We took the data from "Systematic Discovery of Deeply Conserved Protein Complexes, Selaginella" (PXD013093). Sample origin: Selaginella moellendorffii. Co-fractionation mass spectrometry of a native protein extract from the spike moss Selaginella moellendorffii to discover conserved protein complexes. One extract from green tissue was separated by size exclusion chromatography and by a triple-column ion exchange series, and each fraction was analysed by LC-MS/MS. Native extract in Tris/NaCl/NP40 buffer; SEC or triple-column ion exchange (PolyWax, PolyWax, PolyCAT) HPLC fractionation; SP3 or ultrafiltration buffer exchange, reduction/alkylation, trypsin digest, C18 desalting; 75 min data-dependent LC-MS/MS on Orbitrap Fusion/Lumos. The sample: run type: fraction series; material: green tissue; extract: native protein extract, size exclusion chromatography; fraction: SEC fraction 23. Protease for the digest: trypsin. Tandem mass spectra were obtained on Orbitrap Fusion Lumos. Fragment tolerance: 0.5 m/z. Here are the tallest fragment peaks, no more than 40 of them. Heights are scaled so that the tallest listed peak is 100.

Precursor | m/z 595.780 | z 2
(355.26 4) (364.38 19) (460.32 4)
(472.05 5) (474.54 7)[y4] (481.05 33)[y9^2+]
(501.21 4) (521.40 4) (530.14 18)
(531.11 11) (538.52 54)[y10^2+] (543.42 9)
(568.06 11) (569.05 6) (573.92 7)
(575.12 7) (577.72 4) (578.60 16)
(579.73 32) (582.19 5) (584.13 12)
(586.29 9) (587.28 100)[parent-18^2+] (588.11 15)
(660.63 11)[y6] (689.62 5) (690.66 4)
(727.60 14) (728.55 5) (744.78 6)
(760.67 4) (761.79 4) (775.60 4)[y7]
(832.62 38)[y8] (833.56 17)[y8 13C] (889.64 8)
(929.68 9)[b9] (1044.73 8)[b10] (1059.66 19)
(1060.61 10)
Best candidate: DDKGDGELVDK
Assignment confidence: very high, 99%
Modifications: none
Formula: C48H79N13O22
Monoisotopic mass: 1189.5463 Da
Intensity explained: 50%
From protein: 6-phosphogluconate dehydrogenase, decarboxylating (SELMODRAFT_168478, D8R545)
Residues: 251-261
Species: Selaginella moellendorffii
Neutral mass: 1189.545 Da
Residues the ladder does not order: G6-E7, L8-V9